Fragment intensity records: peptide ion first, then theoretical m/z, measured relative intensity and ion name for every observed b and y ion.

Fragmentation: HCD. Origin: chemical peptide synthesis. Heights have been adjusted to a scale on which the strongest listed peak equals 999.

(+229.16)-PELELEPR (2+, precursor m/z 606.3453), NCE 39
175.119	180	y1
272.172	999	y2
456.266	140	b2
514.298	80	y4
569.350	100	b3
643.341	20	y5
698.392	330	b4
756.425	60	y6
811.476	160	b5
885.468	10	y7
940.519	200	b6

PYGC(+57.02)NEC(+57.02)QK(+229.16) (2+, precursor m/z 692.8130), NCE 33
261.123	320	b2
318.145	310	b3
376.276	779	y1
504.334	460	y2
592.218	130	b5
644.287	150	y8++
664.365	999	y3
793.408	430	y4
907.451	559	y5
1067.481	240	y6
1124.503	649	y7

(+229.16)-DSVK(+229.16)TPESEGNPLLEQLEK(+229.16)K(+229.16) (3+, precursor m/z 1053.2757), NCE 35
345.197	226	b1
367.270	129	y2++
376.276	306	y1
431.792	32	y3++
432.229	129	b2
444.781	64	b4++
488.334	48	y4++
495.305	129	b5++
531.298	129	b3
552.363	129	y5++
608.353	145	b7++
616.884	97	y6++
651.869	64	b8++
673.426	113	y7++
716.390	161	b9++
729.968	16	y8++
733.534	210	y2
744.901	177	b10++
778.495	306	y9++
801.922	999	b11++
850.449	210	b12++
862.576	161	y3
864.027	48	y11++
888.555	177	b4
906.991	210	b13++
963.533	81	b14++
972.064	16	y13++
975.660	161	y4
989.603	177	b5
1028.054	48	b15++
1085.112	48	y15++
1092.083	16	b16++
1103.719	113	y5
1135.636	32	y16++
1215.698	48	b7
1232.761	193	y6
1302.731	16	b8
1314.265	16	y17++
1345.846	145	y7
1407.315	16	y19++
1431.773	48	b9
1458.930	32	y8
1555.982	97	y9
1602.838	97	b11

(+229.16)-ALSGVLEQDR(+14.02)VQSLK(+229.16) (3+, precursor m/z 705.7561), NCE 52
301.207	999	b1
376.276	420	y1
414.291	420	b2
487.321	40	y6++
489.360	150	y2
501.323	360	b3
558.345	909	b4
576.392	210	y3
657.413	639	b5
704.450	80	y4
770.497	160	b6
803.519	70	y5
899.540	80	b7

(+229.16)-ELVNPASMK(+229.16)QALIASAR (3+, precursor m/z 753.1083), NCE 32
175.119	999	y1
685.408	999	b4
786.958	999	y13++
893.514	999	y15++